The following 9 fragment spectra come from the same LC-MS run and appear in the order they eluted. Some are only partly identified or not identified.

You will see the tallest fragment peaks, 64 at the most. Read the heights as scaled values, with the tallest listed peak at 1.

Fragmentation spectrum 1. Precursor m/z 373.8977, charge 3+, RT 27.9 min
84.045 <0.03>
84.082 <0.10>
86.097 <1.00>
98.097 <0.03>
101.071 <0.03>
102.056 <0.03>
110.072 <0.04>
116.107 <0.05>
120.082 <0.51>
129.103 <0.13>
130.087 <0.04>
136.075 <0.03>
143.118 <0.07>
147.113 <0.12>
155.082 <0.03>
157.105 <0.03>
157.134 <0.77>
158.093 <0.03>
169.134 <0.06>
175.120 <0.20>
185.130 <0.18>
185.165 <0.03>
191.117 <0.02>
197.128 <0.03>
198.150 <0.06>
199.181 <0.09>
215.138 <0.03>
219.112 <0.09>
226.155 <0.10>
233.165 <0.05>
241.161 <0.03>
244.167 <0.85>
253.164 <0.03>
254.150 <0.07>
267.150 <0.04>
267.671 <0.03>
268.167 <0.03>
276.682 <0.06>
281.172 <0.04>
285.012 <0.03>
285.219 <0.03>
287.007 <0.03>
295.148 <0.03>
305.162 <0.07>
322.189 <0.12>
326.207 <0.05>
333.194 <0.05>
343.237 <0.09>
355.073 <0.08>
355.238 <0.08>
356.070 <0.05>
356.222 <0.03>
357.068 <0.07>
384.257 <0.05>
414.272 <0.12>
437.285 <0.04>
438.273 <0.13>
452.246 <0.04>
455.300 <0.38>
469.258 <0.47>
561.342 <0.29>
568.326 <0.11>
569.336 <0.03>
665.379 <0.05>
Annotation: 175.120: y1 +R; 322.189: y2 +F; 469.258: y3 +F; 568.326: y4 +V; 665.379: y5 +P; 333.194: y5(2+); 455.300: b4; 276.682: b5(2+) +P; 158.093: y1-NH3; 305.162: y2-NH3; 253.164: b2-H2O; 254.150: b2-NH3; 437.285: b4-H2O; 438.273: b4-NH3; 267.671: b5-H2O(2+); 268.167: b5-NH3(2+); 101.071: a1; 157.134: int(IA-CO); 169.134: int(PV-CO); 185.130: int(IA); 197.128: int(PV); 267.150: int(FF-CO); 295.148: int(FF); 84.045: immonium Q-NH3; 86.097: immonium L/I; 120.082: immonium F
Interpretation: QK[Methyl]IAPVFFR
Estimated confidence: 90%
Alternatives: nothing close
Modifications: methylation on K2
Calculated mass: 1118.6600 Da
Explained intensity: 59%
Bond coverage: 5 of 8
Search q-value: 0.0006

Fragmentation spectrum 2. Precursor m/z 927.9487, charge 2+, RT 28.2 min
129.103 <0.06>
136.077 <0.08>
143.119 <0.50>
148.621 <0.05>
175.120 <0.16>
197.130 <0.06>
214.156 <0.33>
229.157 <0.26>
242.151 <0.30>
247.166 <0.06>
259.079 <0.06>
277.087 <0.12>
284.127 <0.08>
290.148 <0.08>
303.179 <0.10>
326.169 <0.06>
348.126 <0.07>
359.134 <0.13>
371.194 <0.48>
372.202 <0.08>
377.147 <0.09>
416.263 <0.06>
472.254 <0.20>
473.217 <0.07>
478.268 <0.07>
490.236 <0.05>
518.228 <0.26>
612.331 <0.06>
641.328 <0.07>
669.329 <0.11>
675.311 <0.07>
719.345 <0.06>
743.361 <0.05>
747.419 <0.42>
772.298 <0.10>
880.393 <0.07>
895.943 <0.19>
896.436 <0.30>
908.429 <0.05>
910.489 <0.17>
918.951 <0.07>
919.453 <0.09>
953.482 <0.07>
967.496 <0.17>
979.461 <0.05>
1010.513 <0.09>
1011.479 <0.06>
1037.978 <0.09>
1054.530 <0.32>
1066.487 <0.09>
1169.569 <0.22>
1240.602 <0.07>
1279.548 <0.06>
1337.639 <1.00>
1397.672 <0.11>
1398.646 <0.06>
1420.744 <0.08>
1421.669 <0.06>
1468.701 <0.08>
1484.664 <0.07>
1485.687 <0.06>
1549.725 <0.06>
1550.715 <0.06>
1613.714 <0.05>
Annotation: 175.120: y1 +R; 303.179: y3 +GA; 416.263: y4 +L; 747.419: y7 +PAY; 910.489: y8 +Y; 967.496: y9 +G; 1054.530: y10 +S; 1169.569: y11 +D; 1240.602: y12 +A; 1337.639: y13 +P; 669.329: y13(2+); 1484.664: y14 +M[Oxidation]; 1613.714: y15 +E; 242.151: b2 +[Carbamidomethyl]-LA; 371.194: b3 +E; 518.228: b4 +M[Oxidation]; 1549.725: y15-CH4SO; 143.119: a1; 214.156: a2; 490.236: a4; 895.943: p-CH4SO(2+); 918.951: p-H2O(2+); 277.087: int(EM[Oxidation]); 284.127: int(PAD); 348.126: int(AEM[Oxidation]); 136.077: immonium Y; 919.453: p-H2O(2+) isotope; 1550.715: y15-CH4SO isotope
Interpretation: [Carbamidomethyl]-LAEM[Oxidation]PADSGYPAYLGAR
Estimated confidence: 70%
Alternatives: nothing close

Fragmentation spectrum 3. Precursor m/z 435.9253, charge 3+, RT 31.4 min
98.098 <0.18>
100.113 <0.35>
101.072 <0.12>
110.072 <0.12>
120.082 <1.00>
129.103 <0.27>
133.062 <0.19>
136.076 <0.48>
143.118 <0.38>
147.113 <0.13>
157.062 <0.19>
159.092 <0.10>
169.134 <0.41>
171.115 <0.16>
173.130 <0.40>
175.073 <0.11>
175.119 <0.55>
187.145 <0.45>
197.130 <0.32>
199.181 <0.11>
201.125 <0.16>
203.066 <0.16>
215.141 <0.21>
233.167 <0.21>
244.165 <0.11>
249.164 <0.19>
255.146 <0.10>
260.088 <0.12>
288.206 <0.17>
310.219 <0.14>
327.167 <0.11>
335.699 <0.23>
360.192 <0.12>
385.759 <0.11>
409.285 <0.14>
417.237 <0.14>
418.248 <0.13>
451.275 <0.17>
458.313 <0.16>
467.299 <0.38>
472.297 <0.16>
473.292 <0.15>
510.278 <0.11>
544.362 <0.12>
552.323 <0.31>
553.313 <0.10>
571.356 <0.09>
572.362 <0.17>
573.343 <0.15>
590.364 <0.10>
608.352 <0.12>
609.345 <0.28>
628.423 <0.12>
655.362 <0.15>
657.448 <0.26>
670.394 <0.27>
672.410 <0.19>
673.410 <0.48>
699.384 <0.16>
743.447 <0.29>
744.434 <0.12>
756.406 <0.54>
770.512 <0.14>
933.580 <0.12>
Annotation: 175.119: y1 +R; 544.362: y4 +NLK[Methyl]; 657.448: y5 +I; 770.512: y6 +I; 385.759: y6(2+); 933.580: y7 +Y; 467.299: y7(2+); 203.066: b2 +SD; 260.088: b3 +G; 175.073: a2; 136.076: immonium Y
Interpretation: SDGIYIINLK[Methyl]R
Estimated confidence: 85%
Alternatives: nothing close
Modifications: methylation on K10
Calculated mass: 1304.7452 Da
Explained intensity: 18%
Bond coverage: 7 of 10
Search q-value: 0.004

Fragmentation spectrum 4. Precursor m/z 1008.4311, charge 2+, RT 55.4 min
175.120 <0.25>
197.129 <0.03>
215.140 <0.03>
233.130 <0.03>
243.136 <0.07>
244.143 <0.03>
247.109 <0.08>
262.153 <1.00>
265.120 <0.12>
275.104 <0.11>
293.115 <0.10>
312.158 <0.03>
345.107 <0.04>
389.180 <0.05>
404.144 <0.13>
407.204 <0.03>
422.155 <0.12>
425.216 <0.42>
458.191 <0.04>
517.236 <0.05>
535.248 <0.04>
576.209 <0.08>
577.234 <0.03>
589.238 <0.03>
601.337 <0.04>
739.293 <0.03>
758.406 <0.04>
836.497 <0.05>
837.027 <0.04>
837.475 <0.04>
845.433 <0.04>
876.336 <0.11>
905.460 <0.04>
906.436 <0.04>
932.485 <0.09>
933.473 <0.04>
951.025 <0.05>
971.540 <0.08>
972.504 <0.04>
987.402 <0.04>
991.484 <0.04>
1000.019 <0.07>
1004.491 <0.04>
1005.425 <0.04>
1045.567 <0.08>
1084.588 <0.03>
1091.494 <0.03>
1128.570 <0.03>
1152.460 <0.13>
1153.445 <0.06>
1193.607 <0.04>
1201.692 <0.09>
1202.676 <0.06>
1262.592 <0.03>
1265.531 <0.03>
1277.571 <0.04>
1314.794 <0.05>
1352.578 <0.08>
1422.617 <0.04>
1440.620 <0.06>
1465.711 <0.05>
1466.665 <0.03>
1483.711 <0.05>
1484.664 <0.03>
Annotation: 175.120: y1 +R; 262.153: y2 +S; 425.216: y3 +Y; 576.209: y4 +C[Trioxidation]; 876.336: y6 +HY; 1152.460: y8 +FE; 1265.531: y9 +L; 1352.578: y10 +S; 293.115: b2 +EY; 422.155: b3 +E; 535.248: b4 +L; 1277.571: b10; 1440.620: b11 +Y; 244.143: y2-H2O; 407.204: y3-H2O; 275.104: b2-H2O; 404.144: b3-H2O; 517.236: b4-H2O; 1422.617: b11-H2O; 265.120: a2; 215.140: int(EL-CO); 243.136: int(EL)
Interpretation: EYELESLFEHYC[Trioxidation]YSR
Estimated confidence: 90%
Alternatives: nothing close
Modifications: trioxidation on C12
Calculated mass: 2014.8255 Da
Explained intensity: 62%
Bond coverage: 12 of 14
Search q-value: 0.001

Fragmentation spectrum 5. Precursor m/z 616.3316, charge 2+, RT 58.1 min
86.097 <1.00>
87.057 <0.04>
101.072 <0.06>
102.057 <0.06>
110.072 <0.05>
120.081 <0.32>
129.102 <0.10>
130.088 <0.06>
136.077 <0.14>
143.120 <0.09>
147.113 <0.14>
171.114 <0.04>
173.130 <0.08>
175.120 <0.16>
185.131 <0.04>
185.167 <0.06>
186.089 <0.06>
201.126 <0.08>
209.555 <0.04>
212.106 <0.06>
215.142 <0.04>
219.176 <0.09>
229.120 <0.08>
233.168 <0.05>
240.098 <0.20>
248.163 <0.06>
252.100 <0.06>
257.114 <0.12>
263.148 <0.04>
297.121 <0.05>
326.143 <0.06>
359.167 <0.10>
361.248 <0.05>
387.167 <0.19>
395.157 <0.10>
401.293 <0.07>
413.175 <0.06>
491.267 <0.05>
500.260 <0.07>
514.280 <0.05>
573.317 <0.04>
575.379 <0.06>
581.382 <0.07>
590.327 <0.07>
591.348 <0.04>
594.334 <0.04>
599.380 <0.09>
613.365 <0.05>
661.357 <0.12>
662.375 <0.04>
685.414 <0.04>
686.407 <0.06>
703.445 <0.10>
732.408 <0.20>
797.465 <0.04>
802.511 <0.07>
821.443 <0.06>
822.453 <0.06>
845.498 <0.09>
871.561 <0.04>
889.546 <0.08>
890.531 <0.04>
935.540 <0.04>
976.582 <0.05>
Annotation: 175.120: y1 +R; 491.267: y4 +TTN; 590.327: y5 +V; 661.357: y6 +A; 732.408: y7 +A; 845.498: y8 +L; 240.098: b2 +[Formyl]-NP; 387.167: b3 +F; 500.260: b4 +L; 212.106: a2; 359.167: a3; 143.120: int(AV-CO); 171.114: int(AV); 173.130: int(VT-CO); 185.131: int(LA); 201.126: int(VT); 86.097: immonium L/I; 87.057: immonium N; 120.081: immonium F
Interpretation: [Formyl]-NPFLAAVTTNR
Estimated confidence: 85%
Alternatives: nothing close
Modifications: formylation on the N-terminus
Calculated mass: 1230.6357 Da
Explained intensity: 51%
Bond coverage: 7 of 10
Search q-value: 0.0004

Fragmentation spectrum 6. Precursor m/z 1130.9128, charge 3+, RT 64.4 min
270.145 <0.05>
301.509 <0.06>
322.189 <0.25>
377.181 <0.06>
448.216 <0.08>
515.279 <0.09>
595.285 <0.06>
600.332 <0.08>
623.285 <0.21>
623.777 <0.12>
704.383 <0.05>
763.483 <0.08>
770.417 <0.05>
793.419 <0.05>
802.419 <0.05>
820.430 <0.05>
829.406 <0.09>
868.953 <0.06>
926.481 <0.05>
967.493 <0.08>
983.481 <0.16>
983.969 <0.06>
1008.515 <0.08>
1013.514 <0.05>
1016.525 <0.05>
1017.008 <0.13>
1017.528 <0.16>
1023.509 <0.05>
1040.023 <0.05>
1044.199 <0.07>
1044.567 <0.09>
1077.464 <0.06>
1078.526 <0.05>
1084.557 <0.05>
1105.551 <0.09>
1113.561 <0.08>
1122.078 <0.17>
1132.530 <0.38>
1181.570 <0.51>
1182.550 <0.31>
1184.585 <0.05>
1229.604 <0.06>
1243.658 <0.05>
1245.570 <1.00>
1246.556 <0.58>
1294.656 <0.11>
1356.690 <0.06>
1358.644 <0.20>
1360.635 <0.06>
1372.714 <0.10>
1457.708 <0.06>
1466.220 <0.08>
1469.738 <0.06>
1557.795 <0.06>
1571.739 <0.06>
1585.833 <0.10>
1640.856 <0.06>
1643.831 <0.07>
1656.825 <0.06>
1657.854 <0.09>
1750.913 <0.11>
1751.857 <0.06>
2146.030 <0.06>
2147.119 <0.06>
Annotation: 322.189: y2 +FR; 1077.464: y9; 1245.570: y11 +PA; 623.285: y11(2+); 1358.644: y12 +I; 1457.708: y13 +V; 1571.739: y14 +N; 1372.714: b13; 1585.833: b16 +GGV; 793.419: b16(2+); 967.493: b19(2+) +AYN; 1122.078: b22(2+) +VIP; 1113.561: b11-NH3; 1469.738: b15-NH3; 820.430: b17-NH3(2+); 1008.515: b20-NH3(2+); 270.145: int(PAT); 377.181: int(YNV); 448.216: int(VAYN)
Interpretation: EGSVTSVNLTK[Methyl]LEGGVAYNVIPATM[Oxidation]SASFDFR
Estimated confidence: 20%
Alternatives: E[Methyl]GSVTSVNLTKLEGGVAYNVIPATM[Oxidation]SASFDFR (prob. 5%); EGSVTSVNLTKLE[Methyl]GGVAYNVIPATM[Oxidation]SASFDFR (prob. 5%)

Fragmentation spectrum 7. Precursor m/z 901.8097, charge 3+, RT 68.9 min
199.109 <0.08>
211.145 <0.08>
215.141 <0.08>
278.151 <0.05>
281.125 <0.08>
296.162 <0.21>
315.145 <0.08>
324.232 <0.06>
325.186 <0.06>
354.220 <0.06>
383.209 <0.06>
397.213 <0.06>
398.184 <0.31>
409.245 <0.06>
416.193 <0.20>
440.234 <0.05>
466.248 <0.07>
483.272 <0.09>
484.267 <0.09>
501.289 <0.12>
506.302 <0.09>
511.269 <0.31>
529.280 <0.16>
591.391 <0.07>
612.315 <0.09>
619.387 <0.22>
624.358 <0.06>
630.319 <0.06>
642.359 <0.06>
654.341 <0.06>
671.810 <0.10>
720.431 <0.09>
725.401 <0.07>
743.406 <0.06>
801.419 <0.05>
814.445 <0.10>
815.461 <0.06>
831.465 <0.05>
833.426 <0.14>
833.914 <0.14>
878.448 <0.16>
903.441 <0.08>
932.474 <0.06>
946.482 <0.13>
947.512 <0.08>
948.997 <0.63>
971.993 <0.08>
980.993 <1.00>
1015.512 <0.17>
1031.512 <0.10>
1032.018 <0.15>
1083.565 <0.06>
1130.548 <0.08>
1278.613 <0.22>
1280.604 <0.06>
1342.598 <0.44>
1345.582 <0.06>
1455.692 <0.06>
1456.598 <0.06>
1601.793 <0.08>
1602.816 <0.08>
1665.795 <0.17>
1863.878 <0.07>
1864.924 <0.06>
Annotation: no assignments
Interpretation: unknown

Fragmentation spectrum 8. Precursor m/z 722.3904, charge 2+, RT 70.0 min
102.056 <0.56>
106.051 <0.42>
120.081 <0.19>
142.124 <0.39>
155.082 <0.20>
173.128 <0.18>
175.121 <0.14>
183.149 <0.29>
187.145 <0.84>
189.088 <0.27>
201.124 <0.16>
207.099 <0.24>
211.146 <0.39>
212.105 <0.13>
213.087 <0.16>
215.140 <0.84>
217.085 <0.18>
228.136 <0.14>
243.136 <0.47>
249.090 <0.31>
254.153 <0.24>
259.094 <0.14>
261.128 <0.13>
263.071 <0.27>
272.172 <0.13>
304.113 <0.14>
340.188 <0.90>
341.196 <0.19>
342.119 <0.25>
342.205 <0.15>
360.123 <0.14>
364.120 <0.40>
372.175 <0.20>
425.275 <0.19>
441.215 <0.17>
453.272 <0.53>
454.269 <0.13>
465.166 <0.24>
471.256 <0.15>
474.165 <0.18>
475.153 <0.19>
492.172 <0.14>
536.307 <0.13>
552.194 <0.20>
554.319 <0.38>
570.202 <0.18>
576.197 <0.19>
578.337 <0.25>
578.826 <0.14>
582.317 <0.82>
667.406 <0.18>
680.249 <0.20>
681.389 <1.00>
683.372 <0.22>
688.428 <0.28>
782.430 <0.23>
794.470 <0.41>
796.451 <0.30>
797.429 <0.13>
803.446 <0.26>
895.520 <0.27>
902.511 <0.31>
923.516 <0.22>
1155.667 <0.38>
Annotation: 175.121: y1 +R; 272.172: y2 +P; 688.428: y6; 803.446: y7 +D; 902.511: y8 +V; 1155.667: y11 +PGV; 578.337: y11(2+); 261.128: a2; 120.081: immonium F
Interpretation: [Formyl]-M[Oxidation]IPGVVDGVFLPR
Estimated confidence: 35%
Alternatives: nothing close

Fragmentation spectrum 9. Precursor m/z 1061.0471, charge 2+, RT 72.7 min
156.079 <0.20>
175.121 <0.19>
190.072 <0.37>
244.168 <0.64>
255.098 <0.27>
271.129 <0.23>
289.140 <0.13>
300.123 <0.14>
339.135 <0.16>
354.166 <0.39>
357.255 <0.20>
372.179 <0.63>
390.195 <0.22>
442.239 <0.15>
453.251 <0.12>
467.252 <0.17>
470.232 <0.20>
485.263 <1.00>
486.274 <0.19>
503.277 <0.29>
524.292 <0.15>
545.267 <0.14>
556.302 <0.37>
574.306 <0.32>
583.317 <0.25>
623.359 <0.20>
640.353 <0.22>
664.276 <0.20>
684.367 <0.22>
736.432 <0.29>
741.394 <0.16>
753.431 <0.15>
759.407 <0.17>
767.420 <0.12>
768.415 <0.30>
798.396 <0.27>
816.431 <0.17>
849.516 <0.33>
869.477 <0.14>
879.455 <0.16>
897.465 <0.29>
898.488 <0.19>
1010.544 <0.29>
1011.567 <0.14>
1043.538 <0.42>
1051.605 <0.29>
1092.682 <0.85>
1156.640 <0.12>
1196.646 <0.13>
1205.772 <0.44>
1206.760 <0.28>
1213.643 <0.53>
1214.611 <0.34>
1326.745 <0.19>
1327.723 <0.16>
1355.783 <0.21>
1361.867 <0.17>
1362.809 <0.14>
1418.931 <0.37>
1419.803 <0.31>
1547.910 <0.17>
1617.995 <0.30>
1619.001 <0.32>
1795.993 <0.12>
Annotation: 156.079: y1 +H; 583.317: y5; 768.415: y7 +GQ; 1043.538: y9 +FQ; 1156.640: y10 +L; 1213.643: y11 +G; 1326.745: y12 +L; 898.488: y17(2+); 255.098: b2 +[Formyl]-EP; 879.455: y8-NH3; 664.276: b7-H2O
Interpretation: [Formyl]-EPAPDSGLLGLFQGQNSLLH
Estimated confidence: 40%
Alternatives: nothing close

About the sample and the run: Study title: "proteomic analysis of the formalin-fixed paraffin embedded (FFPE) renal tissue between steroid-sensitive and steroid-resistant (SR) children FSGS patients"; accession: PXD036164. Taxon: Homo sapiens. enzyme=trypsin. Setup: Q Exactive HF, HCD.